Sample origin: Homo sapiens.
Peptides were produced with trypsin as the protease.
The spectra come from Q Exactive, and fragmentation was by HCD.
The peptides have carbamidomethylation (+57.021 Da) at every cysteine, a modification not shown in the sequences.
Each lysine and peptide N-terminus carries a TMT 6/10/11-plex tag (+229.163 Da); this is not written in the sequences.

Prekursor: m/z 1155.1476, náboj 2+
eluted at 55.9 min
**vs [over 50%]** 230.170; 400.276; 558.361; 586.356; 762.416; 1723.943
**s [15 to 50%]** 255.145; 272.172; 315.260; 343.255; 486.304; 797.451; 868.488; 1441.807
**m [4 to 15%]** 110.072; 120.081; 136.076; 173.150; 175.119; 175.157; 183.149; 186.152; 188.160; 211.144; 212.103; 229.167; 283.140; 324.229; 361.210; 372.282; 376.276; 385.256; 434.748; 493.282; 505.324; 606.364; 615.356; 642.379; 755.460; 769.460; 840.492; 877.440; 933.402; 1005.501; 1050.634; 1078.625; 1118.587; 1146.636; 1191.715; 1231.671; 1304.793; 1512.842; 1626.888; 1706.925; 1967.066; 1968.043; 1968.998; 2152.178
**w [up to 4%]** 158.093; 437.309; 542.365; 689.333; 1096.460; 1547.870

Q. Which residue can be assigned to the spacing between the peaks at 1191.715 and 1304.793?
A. That is a gap of 113.078, so it matches leucine or isoleucine (L/I) (residue mass 113.084).

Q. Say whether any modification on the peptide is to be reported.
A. No reportable modification.

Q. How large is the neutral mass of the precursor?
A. The expression (m/z − 1.00728) × 2 evaluates to 2308.281 Da.

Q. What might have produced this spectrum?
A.
- IGWPNAPILIQDFETLPR	0.99

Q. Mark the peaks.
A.
cleaved tag	230.17
a3	558.36
b2	400.28
b3	586.36
y6	762.42
y15	1723.94
b1	343.26
a1	315.26
y12	1441.81
b5	797.45
b6	868.49
y4	486.30
y2-NH3	255.15
y2	272.17
a6	840.49
internal-PNA	283.14
b9	1191.72
b8	1078.63
y13	1512.84
y8	1005.50
y10	1231.67
internal-PN	212.10
y9	1118.59
y1	175.12
internal-PIL	324.23
internal-PNAPIL	606.36
b10	1304.79
y14	1626.89
y7	877.44
y3	385.26
internal-PI-CO	183.15
a5	769.46
internal-PI	211.14
a2	372.28
immonium F	120.08
y15-NH3	1706.93
p-NH3 2+	1146.64
a8	1050.63
internal-PILI	437.31
b12	1547.87
y1-NH3	158.09

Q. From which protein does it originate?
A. von Willebrand factor (VWF, P04275), residues 1642 to 1659.

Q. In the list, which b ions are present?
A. b1, b2, b3, b5, b6, b8, b9, b10 and b12.